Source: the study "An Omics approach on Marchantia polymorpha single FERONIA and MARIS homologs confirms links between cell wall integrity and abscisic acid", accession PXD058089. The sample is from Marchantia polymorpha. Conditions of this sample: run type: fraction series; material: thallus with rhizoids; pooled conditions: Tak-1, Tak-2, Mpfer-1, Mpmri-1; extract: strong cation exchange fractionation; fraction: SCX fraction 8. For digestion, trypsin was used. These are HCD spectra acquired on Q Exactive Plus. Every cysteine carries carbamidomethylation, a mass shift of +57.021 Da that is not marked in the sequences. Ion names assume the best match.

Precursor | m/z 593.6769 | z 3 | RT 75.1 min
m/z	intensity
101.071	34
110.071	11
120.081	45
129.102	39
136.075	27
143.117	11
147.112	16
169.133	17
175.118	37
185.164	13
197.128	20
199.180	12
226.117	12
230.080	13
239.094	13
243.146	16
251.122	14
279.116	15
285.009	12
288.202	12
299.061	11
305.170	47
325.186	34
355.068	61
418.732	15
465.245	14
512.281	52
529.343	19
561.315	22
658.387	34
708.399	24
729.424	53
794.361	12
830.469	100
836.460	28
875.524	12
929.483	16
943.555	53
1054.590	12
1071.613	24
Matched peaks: 175.118: y1+ +R, 288.202: y2+ +L, 529.343: y4+ +QI, 658.387: y5+ +E, 729.424: y6+ +A, 830.469: y7+ +T, 943.555: y8+ +I, 1071.613: y9+ +Q, 243.146: b2+ +NK, 512.281: b5+ +TPA, 305.170: b6++ +P, 708.399: b7+ +V, 836.460: b8+ +Q, 418.732: b8++, 561.315: b11++ +ITA, 1054.590: y9-NH3+, 226.117: b2-NH3+, 169.133: int. PV-CO, 197.128: int. PV, 325.186: int. PVQ, 101.071: Imm-Q
Sequence: NKTPAPVQITAEQILR
Probability: 99%
Mods: none
Chemical formula: C78H135N23O24
Precursor error: +2.2 ppm
Intensity explained: 65%
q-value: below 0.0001
Source protein: Crooked neck protein (Mp_6g08750, A0AAF6BQ02)
Location: 30-45
Taxon: Marchantia polymorpha
Neutral mass: 1778.009 Da
Order not fixed by the main ion series: N1-K2, T3-A5, Q13-I14